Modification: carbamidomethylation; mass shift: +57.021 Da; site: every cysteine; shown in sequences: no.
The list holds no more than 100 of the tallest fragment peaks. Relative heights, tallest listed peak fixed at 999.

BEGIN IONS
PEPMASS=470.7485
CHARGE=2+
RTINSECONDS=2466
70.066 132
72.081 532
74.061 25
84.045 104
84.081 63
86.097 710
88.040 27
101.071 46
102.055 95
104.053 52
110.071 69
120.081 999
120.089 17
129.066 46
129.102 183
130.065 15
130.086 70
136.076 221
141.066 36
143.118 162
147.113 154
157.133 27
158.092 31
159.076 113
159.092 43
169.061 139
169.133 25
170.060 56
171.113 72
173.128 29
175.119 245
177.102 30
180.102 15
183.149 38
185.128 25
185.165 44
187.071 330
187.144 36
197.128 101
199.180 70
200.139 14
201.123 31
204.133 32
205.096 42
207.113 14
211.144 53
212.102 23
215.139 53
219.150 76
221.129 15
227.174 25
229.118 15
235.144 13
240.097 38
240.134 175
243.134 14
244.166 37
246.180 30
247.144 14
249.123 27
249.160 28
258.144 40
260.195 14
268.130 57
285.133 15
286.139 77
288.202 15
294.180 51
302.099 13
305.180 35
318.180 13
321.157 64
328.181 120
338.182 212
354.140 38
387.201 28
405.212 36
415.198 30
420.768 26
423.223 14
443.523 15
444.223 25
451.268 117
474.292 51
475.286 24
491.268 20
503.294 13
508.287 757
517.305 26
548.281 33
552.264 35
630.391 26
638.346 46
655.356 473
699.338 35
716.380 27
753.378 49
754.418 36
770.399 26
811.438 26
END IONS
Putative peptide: EGVFGLYR
Confidence: 0.99
PTMs: none
Monoisotopic mass: 939.4814 Da
Mass error: +1.1 ppm
Bond coverage: 7 of 7
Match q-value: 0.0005
Observed mass: 939.482 Da
Fragment matches:
- 72.08: immonium V
- 84.05: immonium E-18
- 86.10: immonium L/I
- 102.06: a1
- 120.08: immonium F
- 136.08: immonium Y
- 143.12: GL-28 internal
- 158.09: y1-17
- 159.08: a2
- 169.06: b2-18
- 171.11: GL internal
- 175.12: y1
- 177.10: FG-28 internal
- 187.07: b2
- 205.10: FG internal
- 219.15: VF-28 internal
- 247.14: VF internal
- 258.14: a3
- 268.13: b3-18
- 286.14: b3
- 318.18: FGL internal
- 321.16: y2-17
- 328.18: y5^2
- 338.18: y2
- 415.20: b4-18
- 451.27: y3
- 508.29: y4
- 655.36: y5
- 754.42: y6
- 811.44: y7

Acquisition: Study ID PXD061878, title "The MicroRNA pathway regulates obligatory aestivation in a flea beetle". Organism: Psylliodes chrysocephalus. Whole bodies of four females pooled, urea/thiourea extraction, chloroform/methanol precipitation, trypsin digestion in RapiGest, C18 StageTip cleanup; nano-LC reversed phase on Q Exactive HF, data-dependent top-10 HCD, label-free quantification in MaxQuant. Experimental condition: material: whole body, adult females (pool of 4). Digested with trypsin. Tandem mass spectra were obtained by HCD.